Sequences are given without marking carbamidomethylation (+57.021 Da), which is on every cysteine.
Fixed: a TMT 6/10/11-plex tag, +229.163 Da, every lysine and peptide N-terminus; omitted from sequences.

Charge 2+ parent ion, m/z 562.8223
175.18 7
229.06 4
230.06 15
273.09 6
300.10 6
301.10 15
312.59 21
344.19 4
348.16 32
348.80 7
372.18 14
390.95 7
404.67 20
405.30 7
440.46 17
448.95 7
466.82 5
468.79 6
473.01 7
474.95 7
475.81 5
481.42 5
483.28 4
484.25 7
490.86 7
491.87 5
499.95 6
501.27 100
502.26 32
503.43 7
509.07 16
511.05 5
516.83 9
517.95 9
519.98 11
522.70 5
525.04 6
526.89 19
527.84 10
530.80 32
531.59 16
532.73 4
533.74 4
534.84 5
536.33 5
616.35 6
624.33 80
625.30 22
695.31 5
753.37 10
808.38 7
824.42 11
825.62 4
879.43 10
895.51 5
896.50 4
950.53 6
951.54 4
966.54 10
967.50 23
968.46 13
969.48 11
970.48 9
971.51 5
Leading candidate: AAHDALAAR, probability 0.99
Precursor error: -0.0 ppm
Bond coverage: 8 of 8
Observed mass: 1123.630 Da
Stretches of unproven order: none
Labelled peaks:
175.18 7 y(1)
229.06 4 y(2)-NH3
230.06 15 ?
273.09 6 a(1)
300.10 6 ?
301.10 15 b(1)
312.59 21 b(4)++
344.19 4 a(2)
348.16 32 b(5)++
348.80 7 ?
372.18 14 b(2)
390.95 7 ?
404.67 20 b(6)++
405.30 7 ?
440.46 17 ?
448.95 7 ?
466.82 5 ?
468.79 6 ?
473.01 7 ?
474.95 7 ?
475.81 5 ?
481.42 5 ?
483.28 4 y(5)-H2O
484.25 7 y(5)-NH3
490.86 7 ?
491.87 5 ?
499.95 6 ?
501.27 100 y(5)
502.26 32 y(5) iso1
503.43 7 ?
509.07 16 ?
511.05 5 ?
516.83 9 ?
517.95 9 ?
519.98 11 ?
522.70 5 ?
525.04 6 ?
526.89 19 ?
527.84 10 ?
530.80 32 ?
531.59 16 ?
532.73 4 ?
533.74 4 ?
534.84 5 ?
536.33 5 ?
616.35 6 y(6)
624.33 80 b(4)
625.30 22 b(4) iso1
695.31 5 b(5)
753.37 10 y(7)
808.38 7 b(6)
824.42 11 y(8)
825.62 4 ?
879.43 10 b(7)
895.51 5 ?
896.50 4 ?
950.53 6 b(8)
951.54 4 b(8) iso1
966.54 10 ?
967.50 23 ?
968.46 13 ?
969.48 11 ?
970.48 9 ?
971.51 5 ?

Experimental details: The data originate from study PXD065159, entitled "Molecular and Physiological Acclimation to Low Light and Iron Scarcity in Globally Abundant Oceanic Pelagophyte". The sample analysed here came from Pelagomonas calceolata. Experimental condition: strain: CCMP1756; material: cells; medium: Aquil synthetic seawater; mixed conditions: iron replete, deplete and resupply at high and low light, day and night, plus pooled reference; fraction: 4. Peptides were produced with trypsin as the protease. The spectra come from LTQ Orbitrap Velos, and fragmentation was by CID. Fragment tolerance: 0.5 m/z.